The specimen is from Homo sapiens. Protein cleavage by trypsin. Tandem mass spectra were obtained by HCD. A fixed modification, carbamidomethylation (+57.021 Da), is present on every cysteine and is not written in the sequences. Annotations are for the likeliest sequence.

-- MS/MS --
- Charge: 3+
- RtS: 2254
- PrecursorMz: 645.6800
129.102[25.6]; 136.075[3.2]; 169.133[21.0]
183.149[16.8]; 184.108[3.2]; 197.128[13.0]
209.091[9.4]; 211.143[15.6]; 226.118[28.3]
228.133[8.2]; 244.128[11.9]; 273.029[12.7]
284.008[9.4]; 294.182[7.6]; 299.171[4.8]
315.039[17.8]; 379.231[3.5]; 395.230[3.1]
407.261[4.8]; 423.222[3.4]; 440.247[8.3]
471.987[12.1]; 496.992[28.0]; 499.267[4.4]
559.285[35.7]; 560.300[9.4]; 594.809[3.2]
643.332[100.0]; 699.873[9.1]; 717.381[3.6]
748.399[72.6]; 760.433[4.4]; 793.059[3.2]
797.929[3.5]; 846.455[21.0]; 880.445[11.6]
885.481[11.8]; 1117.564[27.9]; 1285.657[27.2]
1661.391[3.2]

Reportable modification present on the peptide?
No, none to report.

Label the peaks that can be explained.
- 760.433: y(6)
- 1117.564: y(9) +PEM
- 559.285: y(9)^2
- 594.809: y(10)^2 +A
- 1285.657: y(11) +P
- 643.332: y(11)^2
- 699.873: y(12)^2 +L
- 748.399: y(13)^2 +P
- 797.929: y(14)^2 +V
- 846.455: y(15)^2 +P
- 244.128: b(2) +DK
- 440.247: b(4) +PV
- 226.118: b(2)-18
- 423.222: b(4)-17
- 169.133: internal-PV-28
- 183.149: internal-PL-28
- 197.128: internal-PV
- 211.143: internal-PL
- 294.182: internal-PVP
- 379.231: internal-PLPA
- 407.261: internal-PVPL

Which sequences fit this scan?
DKPVPLPAPEMTVKQER
Reliability: 0.90
Competing matches: n/a

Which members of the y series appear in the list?
y6, y9, y10, y11, y12, y13, y14 and y15.

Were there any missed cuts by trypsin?
1 (after K14).

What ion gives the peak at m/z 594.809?
m/z: 594.809 | Ion: y(10)^2 | Description: the last 10 residues (APEMTVKQER), charge 2+